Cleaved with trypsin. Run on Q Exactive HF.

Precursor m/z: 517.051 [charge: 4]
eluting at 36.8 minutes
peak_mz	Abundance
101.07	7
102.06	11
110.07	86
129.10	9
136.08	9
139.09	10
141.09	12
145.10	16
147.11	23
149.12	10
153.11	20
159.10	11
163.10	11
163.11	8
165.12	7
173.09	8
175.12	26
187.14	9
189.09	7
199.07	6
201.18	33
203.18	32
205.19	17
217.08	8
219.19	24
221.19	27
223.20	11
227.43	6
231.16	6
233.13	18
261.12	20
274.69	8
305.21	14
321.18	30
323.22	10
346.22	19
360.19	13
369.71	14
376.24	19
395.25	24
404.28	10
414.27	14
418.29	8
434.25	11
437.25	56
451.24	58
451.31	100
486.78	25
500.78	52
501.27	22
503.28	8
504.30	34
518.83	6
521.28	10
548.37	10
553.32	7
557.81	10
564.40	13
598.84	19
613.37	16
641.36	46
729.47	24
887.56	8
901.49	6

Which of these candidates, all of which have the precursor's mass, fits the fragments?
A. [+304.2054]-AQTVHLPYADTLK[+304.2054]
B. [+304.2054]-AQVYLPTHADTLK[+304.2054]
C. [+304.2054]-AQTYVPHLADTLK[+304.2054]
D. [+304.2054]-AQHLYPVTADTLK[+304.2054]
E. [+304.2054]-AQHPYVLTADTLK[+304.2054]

Option E. The matched b and y ions number 4 for A, 4 for B, 4 for C, 6 for D and 10 for E.

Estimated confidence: almost certain
Labelled peaks: y(1)+ at 451.31, imm(H) at 110.07, b(5)++ at 451.24, b(6)++ at 500.78, b(3)+ at 641.36, b(2)+ at 504.30, b(3)++ at 321.18, internal PY at 261.12, b(1)+ at 376.24, b(8)-H2O++ at 598.84, internal PY-CO at 233.13, a(3)+ at 613.37, b(4)++ at 369.71, tag ion at 305.21, y(2)+ at 564.40, internal PYV at 360.19, imm(Y) at 136.08, internal DT at 217.08, internal TA at 173.09, imm(Q) at 101.07, b(5)+ at 901.49, internal DT-H2O at 199.07